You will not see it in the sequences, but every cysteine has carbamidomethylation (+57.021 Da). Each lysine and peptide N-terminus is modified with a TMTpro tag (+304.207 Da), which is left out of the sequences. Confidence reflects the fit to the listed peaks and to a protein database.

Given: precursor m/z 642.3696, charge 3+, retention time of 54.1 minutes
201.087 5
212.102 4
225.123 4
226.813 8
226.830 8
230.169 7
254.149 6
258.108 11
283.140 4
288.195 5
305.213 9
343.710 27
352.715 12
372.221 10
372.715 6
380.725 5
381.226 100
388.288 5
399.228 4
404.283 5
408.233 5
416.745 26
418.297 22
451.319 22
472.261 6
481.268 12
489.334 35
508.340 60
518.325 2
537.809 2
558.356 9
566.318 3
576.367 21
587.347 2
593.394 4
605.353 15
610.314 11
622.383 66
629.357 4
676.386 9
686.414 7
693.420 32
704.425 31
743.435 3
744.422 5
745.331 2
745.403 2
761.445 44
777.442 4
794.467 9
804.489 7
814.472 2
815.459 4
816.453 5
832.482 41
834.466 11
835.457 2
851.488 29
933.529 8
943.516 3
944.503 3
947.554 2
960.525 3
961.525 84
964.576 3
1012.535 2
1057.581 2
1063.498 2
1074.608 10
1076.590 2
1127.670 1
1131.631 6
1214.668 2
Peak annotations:
* 201.087 = int AE
* 258.108 = int GAE
* 305.213 = intact tag
* 418.297 = b1+
* 451.319 = y1+
* 489.334 = b2+
* 508.340 = y2+
* 558.356 = b3-H2O+
* 576.367 = b3+
* 605.353 = y3-NH3+
* 622.383 = y3+
* 686.414 = b4-H2O+
* 693.420 = y4+
* 704.425 = b4+
* 743.435 = b5-H2O+
* 744.422 = b5-NH3+
* 745.403 = y13-H2O++
* 761.445 = b5+
* 777.442 = y5-NH3+
* 794.467 = y5+
* 804.489 = a6+
* 814.472 = b6-H2O+
* 815.459 = b6-NH3+
* 832.482 = b6+
* 834.466 = y6-NH3+
* 851.488 = y6+
* 933.529 = a7+
* 943.516 = b7-H2O+
* 944.503 = b7-NH3+
* 947.554 = y7-NH3+
* 961.525 = b7+
* 964.576 = y7+
* 1057.581 = b8-NH3+
* 1074.608 = b8+
* 1076.590 = y8-NH3+
* 1131.631 = b9+
* 1214.668 = b10-H2O+
Putative peptide: LASQGAELGTANGK (0.99)
Chemical formula: C70[13C]14H143N19[15N]4O27
Monoisotopic mass: 1924.0875 Da
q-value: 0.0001
Protein match: Uncharacterized protein (Bd0149, Q6MRD8)
Stretches of unproven order: none

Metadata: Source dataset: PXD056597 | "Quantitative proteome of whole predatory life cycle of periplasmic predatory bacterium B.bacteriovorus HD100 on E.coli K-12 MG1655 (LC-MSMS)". Sample source (organism): Bdellovibrio bacteriovorus HD100. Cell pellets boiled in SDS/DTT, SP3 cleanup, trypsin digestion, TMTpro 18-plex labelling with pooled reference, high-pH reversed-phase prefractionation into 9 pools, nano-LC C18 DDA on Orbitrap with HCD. The sample: strain: HD100 and K-12 MG1655; material: cell pellet; genotype: wild type; medium: Ca/HEPES buffer. Proteins were proteolysed with trypsin. The mass spectrometer was Orbitrap Fusion Lumos.